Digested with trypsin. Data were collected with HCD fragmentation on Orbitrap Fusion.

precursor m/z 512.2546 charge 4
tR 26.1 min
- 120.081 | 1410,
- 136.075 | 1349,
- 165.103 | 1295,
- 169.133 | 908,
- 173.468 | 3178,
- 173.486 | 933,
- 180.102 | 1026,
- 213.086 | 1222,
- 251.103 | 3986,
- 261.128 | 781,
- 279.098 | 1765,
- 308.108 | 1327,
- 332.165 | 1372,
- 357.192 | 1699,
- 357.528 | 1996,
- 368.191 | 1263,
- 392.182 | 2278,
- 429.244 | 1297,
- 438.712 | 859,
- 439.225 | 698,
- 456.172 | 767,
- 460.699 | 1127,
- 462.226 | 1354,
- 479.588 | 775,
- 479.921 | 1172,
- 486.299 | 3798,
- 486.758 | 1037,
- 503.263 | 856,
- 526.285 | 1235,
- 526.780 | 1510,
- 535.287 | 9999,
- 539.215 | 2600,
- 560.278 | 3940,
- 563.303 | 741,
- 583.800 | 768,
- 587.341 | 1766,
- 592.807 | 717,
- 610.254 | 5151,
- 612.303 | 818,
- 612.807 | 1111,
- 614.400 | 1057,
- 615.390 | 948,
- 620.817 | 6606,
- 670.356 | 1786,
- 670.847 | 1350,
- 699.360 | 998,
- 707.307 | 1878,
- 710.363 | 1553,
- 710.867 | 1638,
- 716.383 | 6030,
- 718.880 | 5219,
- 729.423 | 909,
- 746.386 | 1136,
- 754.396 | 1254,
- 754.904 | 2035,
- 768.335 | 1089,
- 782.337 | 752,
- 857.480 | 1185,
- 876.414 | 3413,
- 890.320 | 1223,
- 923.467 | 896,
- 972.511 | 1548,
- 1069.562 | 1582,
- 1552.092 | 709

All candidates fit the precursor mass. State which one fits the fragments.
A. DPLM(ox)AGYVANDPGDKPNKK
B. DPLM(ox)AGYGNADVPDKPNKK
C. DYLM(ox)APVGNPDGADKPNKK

Candidate C. Matched b and y ions: 4 for A, 4 for B and 21 for C.

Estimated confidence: very strong
Fragment annotation: {"535.29": "y10++", "620.82": "y12++", "718.88": "y14++", "610.25": "b5+", "251.10": "a2+", "486.30": "y4+", "539.22": "b4+", "392.18": "b3+", "754.90": "y15++ M+1", "357.53": "y10+++ M+1", "707.31": "b6+", "670.36": "y13++", "279.10": "b2+", "357.19": "y10+++", "710.87": "y14-NH3++ M+1", "1069.56": "y10+", "710.36": "y14-NH3++", "972.51": "y9+", "526.78": "y10-NH3++", "332.17": "int(LM(ox)A)", "136.08": "Y immonium", "429.24": "y8++", "368.19": "int(PVGN)", "754.40": "y15++", "526.29": "y10-H2O++", "213.09": "int(PD)", "857.48": "y8+", "479.92": "y14+++ M+1", "612.81": "y12-NH3++ M+1", "614.40": "y5+", "486.76": "y9++", "729.42": "y6+", "503.26": "y15+++", "612.30": "y12-NH3++", "261.13": "int(LM(ox))", "479.59": "y14+++", "583.80": "y11-NH3++", "456.17": "int(PDGAD)"}